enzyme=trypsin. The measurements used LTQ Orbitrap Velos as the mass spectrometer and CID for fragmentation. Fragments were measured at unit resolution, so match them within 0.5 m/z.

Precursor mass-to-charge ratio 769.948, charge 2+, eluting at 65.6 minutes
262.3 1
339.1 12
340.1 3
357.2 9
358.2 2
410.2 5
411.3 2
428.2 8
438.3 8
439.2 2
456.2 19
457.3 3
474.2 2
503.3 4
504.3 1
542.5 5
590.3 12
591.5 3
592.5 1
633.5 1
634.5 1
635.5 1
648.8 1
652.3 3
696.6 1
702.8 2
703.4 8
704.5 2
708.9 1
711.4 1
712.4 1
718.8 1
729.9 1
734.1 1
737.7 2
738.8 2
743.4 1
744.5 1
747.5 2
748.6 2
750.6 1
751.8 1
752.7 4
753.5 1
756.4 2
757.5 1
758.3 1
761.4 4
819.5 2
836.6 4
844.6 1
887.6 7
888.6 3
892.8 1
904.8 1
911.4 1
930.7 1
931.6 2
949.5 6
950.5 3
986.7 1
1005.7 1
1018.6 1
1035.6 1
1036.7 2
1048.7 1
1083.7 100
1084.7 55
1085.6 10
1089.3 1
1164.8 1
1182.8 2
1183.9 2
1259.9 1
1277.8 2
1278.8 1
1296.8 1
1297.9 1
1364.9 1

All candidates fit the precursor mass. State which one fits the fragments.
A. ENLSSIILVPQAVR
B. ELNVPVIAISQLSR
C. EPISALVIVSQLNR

The answer is B.

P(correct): 99%
Peak identities: 339.1 is b3-H2O; 357.2 is b3; 428.2 is a4; 438.3 is b4-H2O; 456.2 is b4; 457.3 is b4 isotope; 503.3 is y4; 504.3 is y4 isotope; 542.5 is y10 2+; 590.3 is y5; 591.5 is y5 isotope; 652.3 is b6; 703.4 is y6; 704.5 is y6 isotope; 747.5 is b7-H2O; 836.6 is b8; 887.6 is y8; 888.6 is y8 isotope; 949.5 is b9; 950.5 is b9 isotope; 1083.7 is y10; 1084.7 is y10 isotope; 1182.8 is y11; 1183.9 is y11 isotope